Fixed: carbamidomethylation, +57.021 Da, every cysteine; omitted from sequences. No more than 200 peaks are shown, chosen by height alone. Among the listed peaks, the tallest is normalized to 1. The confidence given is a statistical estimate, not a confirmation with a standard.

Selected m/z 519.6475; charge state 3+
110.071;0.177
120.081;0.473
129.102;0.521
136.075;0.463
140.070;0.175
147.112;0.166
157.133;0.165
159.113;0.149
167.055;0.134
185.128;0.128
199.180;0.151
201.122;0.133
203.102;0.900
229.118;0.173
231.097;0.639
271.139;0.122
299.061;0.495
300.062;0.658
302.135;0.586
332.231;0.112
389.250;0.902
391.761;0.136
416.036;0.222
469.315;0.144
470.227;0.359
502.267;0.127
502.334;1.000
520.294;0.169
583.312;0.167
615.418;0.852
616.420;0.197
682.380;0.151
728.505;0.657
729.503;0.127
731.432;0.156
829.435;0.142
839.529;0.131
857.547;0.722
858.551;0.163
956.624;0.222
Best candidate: TEALSVVELLLK(gg)K (confident)
PTMs: a diglycine remnant of ubiquitin on K12 | Formula: C70H125N17O22 | Calculated monoisotopic mass: 1555.9185 Da | Intensity explained: 68% | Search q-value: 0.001 | Protein match: Proteasome adapter and scaffold protein ECM29 (Ecpas, Q6PDI5) | Residues: 1780-1792 | Neutral mass: 1555.921 Da | Order taken from the database: T1-E2, L4-V6
Peak assignments: 147.112 [y1], 389.250 [y2], 502.334 [y3], 615.418 [y4], 728.505 [y5], 857.547 [y6], 956.624 [y7], 231.097 [b2], 302.135 [b3], 829.435 [b8], 129.102 [y1-H2O], 839.529 [y6-H2O], 583.312 [b6-H2O], 682.380 [b7-H2O], 203.102 [a2], 157.133 [internal-AL-CO], 185.128 [internal-AL], 201.122 [internal-LS], 229.118 [internal-VE], 469.315 [internal-LLK(gg)], 616.420 [y4 13C], 729.503 [y5 13C], 858.551 [y6 13C]

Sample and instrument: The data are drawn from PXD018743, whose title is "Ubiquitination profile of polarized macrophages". organism=Mus musculus. Recorded for this sample: material: macrophages; treatment: vehicle (PBS); extract: K-ε-GG ubiquitin remnant peptide enrichment. The protein sample was treated with trypsin for digestion. The instrument in this experiment was Q Exactive; ions were fragmented by HCD.